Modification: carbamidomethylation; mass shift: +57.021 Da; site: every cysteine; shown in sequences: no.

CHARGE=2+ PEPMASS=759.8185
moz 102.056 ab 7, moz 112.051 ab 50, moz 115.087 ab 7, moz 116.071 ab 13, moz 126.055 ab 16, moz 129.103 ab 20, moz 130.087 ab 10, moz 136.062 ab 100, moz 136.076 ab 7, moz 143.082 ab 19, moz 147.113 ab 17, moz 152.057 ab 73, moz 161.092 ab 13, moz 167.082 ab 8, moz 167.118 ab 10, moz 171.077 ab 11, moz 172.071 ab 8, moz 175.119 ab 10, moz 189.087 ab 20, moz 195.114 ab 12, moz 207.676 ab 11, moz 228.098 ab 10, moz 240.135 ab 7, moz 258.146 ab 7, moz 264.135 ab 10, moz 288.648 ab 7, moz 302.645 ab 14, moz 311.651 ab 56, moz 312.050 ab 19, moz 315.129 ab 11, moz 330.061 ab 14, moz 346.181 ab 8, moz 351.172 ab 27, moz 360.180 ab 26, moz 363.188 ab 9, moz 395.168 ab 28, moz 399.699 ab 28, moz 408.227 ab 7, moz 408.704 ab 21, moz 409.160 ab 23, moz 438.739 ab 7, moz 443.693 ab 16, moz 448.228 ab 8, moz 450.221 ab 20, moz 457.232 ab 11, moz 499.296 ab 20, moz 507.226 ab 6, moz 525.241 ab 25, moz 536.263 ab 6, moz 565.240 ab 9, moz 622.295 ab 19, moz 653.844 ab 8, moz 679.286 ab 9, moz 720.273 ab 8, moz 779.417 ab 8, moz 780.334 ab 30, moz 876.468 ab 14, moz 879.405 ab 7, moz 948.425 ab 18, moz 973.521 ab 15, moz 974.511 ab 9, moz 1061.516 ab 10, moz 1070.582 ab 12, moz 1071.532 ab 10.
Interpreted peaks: 147.113: y1 +K, 363.188: y3 +SE, 450.221: y4 +S, 565.240: y5 +D, 679.286: y6 +N, 780.334: y7 +T, 879.405: y8 +V, 189.087: b2 +ST, 129.103: y1-H2O, 130.087: y1-NH3, 258.146: y2-H2O, 948.425: y9-H3PO4, 1061.516: y10-H3PO4, 171.077: b2-H2O, 228.098: b3-H2O, 161.092: a2, 102.056: imm(E)
Sequences that fit:
1) STGNLS[Phospho]VTNDSSEK, probability 99%
Modified residues: phosphorylation on S6
Molecular formula: C56H96N17O30P
Calculated mass: 1517.6247 Da
Error: -1.5 ppm
Source protein: non-specific serine/threonine protein kinase (stk-40, Q7SBQ8)
Residues: 42-55
Organism: Neurospora crassa
Neutral mass: 1517.622 Da
Order taken from the database: S1-T2, G3-S6, S12-E13

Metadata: The sample material stems from Neurospora crassa. Cleaved with trypsin. The mass spectrometer was Q Exactive.